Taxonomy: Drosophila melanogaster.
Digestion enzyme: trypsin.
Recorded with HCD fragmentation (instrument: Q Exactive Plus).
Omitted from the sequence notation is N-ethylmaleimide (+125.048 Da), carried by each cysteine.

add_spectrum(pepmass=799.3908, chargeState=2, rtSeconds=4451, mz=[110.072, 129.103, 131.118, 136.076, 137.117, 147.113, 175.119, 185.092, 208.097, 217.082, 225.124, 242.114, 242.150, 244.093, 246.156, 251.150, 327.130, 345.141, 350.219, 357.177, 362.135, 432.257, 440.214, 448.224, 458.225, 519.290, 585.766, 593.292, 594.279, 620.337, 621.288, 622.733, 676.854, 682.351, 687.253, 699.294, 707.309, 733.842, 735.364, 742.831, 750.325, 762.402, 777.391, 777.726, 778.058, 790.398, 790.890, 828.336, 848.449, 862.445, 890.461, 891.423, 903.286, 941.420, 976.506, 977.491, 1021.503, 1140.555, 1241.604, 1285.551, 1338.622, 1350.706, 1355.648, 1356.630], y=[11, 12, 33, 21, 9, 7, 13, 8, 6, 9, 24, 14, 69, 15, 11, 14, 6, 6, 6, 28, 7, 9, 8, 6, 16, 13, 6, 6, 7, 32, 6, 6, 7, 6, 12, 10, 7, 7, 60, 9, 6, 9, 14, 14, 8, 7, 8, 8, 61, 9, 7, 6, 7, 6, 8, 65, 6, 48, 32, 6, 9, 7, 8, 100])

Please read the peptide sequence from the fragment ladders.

The neutral mass calculated from the precursor m/z 799.3908 and charge 2+ is 1596.767 Da.

For the y series, read from the C-terminus and start from water plus a proton (19.018):
y1 175.119: +156.101 = R
y2 246.156: +71.037 = A
y4 432.257: +186.101 = a gap that fits S + V (order open)
y5 519.290: +87.033 = S
y6 620.337: +101.047 = T
y7 735.364: +115.027 = D
y8 848.449: +113.085 = L/I
y9 977.491: +129.042 = a mass that would fit E
y10 1140.555: +163.064 = Y
y11 1241.604: +101.049 = T
y12 1356.630: +115.026 = D
Whole peptide (MH+) minus the last y ion: 241.14 = a gap that fits L/I + Q (order open)

The b ions, taken from the N-terminus, build up from a proton (1.007):
b2 242.150: +241.143 = a gap that fits L/I + Q (order open)
b3 357.177: +115.027 = D
b4 458.225: +101.048 = T
b5 621.288: +163.063 = Y
b6 750.325: +129.037 = a mass that would fit E

Together the steps give (241.143 Da)DTY(129.037 Da)LDTS(186.101 Da)AR, with each open stretch written as its mass. L is written for L/I.

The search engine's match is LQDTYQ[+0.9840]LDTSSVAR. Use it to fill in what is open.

241.143 Da is LQ, whose residues add up to 241.143.
129.037 Da is Q[+0.9840], whose residues add up to 129.043.
186.101 Da is SV, whose residues add up to 186.100.
The whole peptide comes to 1596.763 Da, against 1596.767 measured.

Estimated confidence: 0.99
What each peak is: immonium Y = 136.08 | y1 = 175.12 | int DT = 217.08 | b2-NH3 = 225.12 | b2 = 242.15 | int QD = 244.09 | y2 = 246.16 | int QDT-H2O = 327.13 | int QDT = 345.14 | b3 = 357.18 | y4 = 432.26 | b4-H2O = 440.21 | b4 = 458.23 | y5 = 519.29 | a5 = 593.29 | y6 = 620.34 | b5 = 621.29 | y13-H2O²⁺ = 733.84 | y7 = 735.36 | b6 = 750.33 | y8 = 848.45 | y9 = 977.49 | y10 = 1140.56 | y11 = 1241.60 | y12-H2O = 1338.62 | y12 = 1356.63